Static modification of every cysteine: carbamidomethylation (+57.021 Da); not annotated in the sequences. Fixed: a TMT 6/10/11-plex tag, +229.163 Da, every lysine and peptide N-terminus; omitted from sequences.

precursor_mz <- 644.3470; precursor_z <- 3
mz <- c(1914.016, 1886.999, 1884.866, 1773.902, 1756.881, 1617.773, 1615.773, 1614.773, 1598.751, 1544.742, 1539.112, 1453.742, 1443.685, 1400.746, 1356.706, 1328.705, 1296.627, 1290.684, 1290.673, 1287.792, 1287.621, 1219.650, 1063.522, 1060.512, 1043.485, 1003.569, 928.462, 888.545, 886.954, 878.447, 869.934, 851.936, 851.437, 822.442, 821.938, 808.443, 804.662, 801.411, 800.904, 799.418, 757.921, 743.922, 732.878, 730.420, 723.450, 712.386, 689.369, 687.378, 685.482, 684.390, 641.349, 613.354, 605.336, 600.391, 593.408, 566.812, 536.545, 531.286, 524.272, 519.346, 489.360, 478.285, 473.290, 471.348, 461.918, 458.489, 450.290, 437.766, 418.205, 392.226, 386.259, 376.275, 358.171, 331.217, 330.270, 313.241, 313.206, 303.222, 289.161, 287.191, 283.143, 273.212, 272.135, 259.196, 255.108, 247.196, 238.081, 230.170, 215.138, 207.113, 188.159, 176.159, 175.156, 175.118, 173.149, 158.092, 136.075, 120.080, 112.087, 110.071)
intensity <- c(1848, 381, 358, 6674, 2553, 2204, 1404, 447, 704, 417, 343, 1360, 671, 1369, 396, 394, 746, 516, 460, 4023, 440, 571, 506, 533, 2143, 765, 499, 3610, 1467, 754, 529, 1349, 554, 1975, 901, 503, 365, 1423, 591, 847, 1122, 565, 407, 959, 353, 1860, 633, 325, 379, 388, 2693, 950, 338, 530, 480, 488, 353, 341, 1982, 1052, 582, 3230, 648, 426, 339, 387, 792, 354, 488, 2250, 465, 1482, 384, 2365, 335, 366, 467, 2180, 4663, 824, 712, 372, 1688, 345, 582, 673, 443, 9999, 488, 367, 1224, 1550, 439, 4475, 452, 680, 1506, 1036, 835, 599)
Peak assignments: 230.170 is intact tag, 289.161 is y(2), 175.118 is y(1), 888.545 is y(5), 478.285 is b(2), 641.349 is b(3), 331.217 is b(1), 303.222 is a(1), 1043.485 is b(7), 712.386 is b(4), 272.135 is y(2)-NH3, 136.075 is Y immonium, 1400.746 is b(8), 1453.742 is y(10), 120.080 is F immonium, 613.354 is a(3), 821.938 is b(10)++, 799.418 is b(5), 112.087 is R-NH3 immonium, 450.290 is a(2), 1003.569 is y(6), 158.092 is y(1)-NH3, 689.369 is int(SEDK), 800.904 is y(11)++, 1219.650 is y(8), 600.391 is int(KLE), 1290.684 is y(9), 928.462 is b(6), 418.205 is y(3), 566.812 is y(7)++, 684.390 is a(4), 531.286 is y(4)
Peptide: TFYASEDKLENR
Conf.: 99%
Calculated mass: 1930.0202 Da
Precursor mass error: -0.5 ppm
Intensity explained: 48%
Bonds covered: 11 of 11
Cleavage: one end was not made by the enzyme

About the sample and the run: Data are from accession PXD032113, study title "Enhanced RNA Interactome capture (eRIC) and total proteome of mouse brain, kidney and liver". Source species: Mus musculus. Ex vivo enhanced RNA interactome capture (eRIC) was used to define the RNA-bound proteomes of mouse brain, kidney and liver, comparing UV-crosslinked organ cryosections with non-crosslinked controls and with the total proteome input. Organ cryosections UV-crosslinked (254 nm) or not, lysed, poly(A) RNPs captured on LNA2.T beads and RNase-eluted; SP3 digestion, TMT10plex labelling, high-pH fractionation; nano-LC C18 on Orbitrap Fusion Lumos, positive DDA. Recorded for this sample: strain: C57BL/6J; genotype: wild type. Cleavage enzyme: trypsin. MS instrument: Orbitrap Fusion Lumos.